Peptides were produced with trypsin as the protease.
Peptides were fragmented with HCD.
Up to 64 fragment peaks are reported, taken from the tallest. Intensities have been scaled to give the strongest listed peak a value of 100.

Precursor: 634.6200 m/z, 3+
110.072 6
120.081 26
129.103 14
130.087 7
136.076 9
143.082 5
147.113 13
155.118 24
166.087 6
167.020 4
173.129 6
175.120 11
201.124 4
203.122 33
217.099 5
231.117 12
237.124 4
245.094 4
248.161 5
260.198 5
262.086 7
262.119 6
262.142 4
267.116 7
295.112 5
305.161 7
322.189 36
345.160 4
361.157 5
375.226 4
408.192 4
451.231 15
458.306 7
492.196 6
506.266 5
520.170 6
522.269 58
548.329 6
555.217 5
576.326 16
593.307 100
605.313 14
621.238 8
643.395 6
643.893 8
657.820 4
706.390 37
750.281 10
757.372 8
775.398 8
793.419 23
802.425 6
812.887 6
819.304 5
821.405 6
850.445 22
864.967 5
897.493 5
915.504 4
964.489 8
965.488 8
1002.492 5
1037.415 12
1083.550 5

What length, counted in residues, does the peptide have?
Number of residues: 17.

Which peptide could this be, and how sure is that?
VMNM[Oxidation]EESTNGSLAAEFR
Match confidence: strong, 95%
Other possibilities: nothing close

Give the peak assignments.
120.08 -> immonium F | 143.08 -> internal AA | 173.13 -> internal SL-CO | 175.12 -> y1 | 201.12 -> internal SL | 203.12 -> a2 | 231.12 -> b2 | 262.09 -> internal NM[Oxidation] | 305.16 -> y2-NH3 | 322.19 -> y2 | 345.16 -> b3 | 451.23 -> y3 | 492.20 -> b4 | 520.17 -> internal NM[Oxidation]EE | 522.27 -> y4 | 593.31 -> y5 | 621.24 -> b5 | 706.39 -> y6 | 750.28 -> b6 | 793.42 -> y7 | 819.30 -> b7-H2O | 850.45 -> y8 | 964.49 -> y9 | 965.49 -> y9 iso1

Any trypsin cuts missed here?
None present.